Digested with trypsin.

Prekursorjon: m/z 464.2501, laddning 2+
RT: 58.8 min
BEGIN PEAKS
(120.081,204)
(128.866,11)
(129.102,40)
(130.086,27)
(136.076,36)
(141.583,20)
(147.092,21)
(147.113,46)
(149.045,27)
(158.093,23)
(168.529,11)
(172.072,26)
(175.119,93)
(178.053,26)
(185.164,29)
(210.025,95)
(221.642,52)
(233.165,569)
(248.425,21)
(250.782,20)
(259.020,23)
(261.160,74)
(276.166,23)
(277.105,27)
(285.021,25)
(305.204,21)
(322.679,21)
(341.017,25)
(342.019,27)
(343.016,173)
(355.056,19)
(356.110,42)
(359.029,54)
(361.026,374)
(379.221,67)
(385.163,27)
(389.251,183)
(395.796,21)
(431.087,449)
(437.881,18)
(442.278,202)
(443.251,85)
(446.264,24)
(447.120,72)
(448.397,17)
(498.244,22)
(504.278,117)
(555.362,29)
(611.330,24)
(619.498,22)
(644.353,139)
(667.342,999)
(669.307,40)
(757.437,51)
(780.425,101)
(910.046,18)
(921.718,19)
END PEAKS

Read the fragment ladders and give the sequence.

Neutral precursor mass: 926.486 Da, from m/z 464.2501 at charge 2+.

y ladder, starting at 19.018 for water plus a proton, read from the C-terminus:
y1 175.119: +156.101 = R
y2 276.166: +101.047 = T
y3 389.251: +113.085 = L/I
y4 504.278: +115.027 = D
y5 667.342: +163.064 = Y
y6 780.425: +113.083 = L/I
Taking the last y ion from MH+ leaves 147.07 = F

Answer: the peptide is FIYDLTR, with calculated mass 926.486 Da. The mass differences alone cannot distinguish L from I.

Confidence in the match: almost certain
Matched peaks:
ion	m/z
y5	667.342
a2	233.165
Imm-F	120.081
y3	389.251
y4	504.278
y6	780.425
y1	175.119
b2	261.160
Imm-Y	136.076
y1-NH3	158.093
y2	276.166